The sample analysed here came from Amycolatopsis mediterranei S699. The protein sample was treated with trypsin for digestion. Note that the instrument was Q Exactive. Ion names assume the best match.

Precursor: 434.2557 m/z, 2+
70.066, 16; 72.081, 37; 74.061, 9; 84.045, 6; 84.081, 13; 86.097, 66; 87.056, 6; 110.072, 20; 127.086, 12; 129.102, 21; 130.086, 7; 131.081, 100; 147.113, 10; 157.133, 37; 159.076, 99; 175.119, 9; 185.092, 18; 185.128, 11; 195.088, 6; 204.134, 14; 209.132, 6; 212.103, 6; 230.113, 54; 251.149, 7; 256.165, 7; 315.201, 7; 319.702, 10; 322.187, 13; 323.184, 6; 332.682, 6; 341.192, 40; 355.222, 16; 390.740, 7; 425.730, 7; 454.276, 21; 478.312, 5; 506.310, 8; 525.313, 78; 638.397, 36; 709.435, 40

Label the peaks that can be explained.
y1: 147.113
y2: 204.134
y3: 341.192
y4: 454.276
y5: 525.313
y6: 638.397
y6^2: 319.702
y7: 709.435
y7^2: 355.222
y8^2: 390.740
b2: 159.076
b3: 230.113
y1-H2O: 129.102
y1-NH3: 130.086
y3-H2O: 323.184
b3-H2O: 212.103
a2: 131.081
internal-AI-CO: 157.133
internal-AI: 185.128
internal-HG: 195.088
internal-LH: 251.149
internal-AAI: 256.165
internal-ALH: 322.187
K-NH3 immonium: 84.081
L/I immonium: 86.097
H immonium: 110.072

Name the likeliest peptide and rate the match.
SAAIALHGK (0.99)

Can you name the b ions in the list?
b2 and b3.

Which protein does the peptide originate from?
Nicotinate-nucleotide--dimethylbenzimidazole phosphoribosyltransferase (cobT, A0A9R0NU94), residues 20 to 28.

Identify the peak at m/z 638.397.
The peak at m/z 638.397 belongs to y6, i.e. the last 6 residues (IALHGK), charge 1+.

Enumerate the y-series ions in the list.
y1, y2, y3, y4, y5, y6, y7 and y8.